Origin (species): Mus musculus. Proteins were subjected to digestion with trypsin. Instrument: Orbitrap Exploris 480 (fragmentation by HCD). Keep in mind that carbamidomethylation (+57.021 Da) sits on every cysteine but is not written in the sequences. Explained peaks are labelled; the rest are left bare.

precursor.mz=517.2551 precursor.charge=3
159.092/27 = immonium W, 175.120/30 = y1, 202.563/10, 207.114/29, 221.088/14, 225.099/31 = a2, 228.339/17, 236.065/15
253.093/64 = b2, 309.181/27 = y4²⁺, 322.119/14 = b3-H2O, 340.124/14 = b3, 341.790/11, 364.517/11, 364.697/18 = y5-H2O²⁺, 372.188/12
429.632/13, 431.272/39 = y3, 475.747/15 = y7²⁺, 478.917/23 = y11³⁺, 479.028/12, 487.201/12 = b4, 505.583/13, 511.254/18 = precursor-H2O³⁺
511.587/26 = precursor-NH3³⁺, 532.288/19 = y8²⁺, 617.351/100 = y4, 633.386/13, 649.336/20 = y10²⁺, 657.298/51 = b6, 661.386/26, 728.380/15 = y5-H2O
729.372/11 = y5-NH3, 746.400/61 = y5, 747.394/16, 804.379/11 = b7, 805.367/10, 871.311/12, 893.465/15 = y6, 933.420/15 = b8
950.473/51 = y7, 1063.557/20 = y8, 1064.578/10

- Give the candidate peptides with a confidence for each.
  - DHSFLGFEWQKR [99%]